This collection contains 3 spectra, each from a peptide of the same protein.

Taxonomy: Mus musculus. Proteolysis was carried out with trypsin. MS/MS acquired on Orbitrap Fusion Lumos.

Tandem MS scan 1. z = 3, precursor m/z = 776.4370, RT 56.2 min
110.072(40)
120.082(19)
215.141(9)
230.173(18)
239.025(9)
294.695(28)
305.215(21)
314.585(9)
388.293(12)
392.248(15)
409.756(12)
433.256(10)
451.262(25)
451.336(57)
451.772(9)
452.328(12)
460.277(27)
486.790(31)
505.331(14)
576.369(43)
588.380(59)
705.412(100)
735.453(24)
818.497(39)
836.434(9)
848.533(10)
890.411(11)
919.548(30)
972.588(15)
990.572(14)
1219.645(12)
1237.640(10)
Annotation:
110.072  immonium H
120.082  immonium F
215.141  internal-LT
294.695  y2++
305.215  whole tag
392.248  b1+
505.331  b2+
576.369  b3+
588.380  y2+
705.412  b4+
735.453  y3+
818.497  b5+
848.533  y4+
919.548  b6+
990.572  b7+
1219.645  b9-H2O+
1237.640  b9+
Sequences that fit:
  [+304.2071]-SLAELTAC[+57.0215]SIELFHK[+304.2071], 0.99

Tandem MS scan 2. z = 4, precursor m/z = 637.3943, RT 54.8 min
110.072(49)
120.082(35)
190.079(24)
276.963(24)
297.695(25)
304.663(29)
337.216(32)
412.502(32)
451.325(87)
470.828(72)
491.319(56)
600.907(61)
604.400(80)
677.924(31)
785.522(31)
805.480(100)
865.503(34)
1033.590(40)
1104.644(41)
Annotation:
120.082  immonium F
451.325  y1+
470.828  y3++
491.319  b2+
600.907  y5++
604.400  b3+
805.480  b6+
1033.590  b8+
1104.644  b9+
Sequences that fit:
  [+304.2071]-SVISGGLDALEFIGK[+304.2071]K[+304.2071], 0.99

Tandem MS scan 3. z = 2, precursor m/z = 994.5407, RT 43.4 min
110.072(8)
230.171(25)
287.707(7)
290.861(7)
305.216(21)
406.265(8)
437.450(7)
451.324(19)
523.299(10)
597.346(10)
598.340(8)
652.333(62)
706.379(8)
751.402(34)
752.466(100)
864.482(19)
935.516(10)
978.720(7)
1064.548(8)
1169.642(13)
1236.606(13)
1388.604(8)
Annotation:
305.216  whole tag
406.265  b1+
451.324  y1+
652.333  b3+
751.402  b4+
752.466  y4+
864.482  b5+
935.516  b6+
1064.548  b7+
1236.606  b9+
Sequences that fit:
  [+304.2071]-TMDVIAEGDPGFK[+304.2071], 0.99

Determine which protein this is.
Protein FAM114A2 (Fam114a2, Q8VE88).

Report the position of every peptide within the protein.
SVISGGLDALEFIGKK (164-179), TMDVIAEGDPGFK (180-192), SLAELTACSIELFHK (377-391).

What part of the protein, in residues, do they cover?
The sequence coverage is 44 of 497 residues, equal to 9%.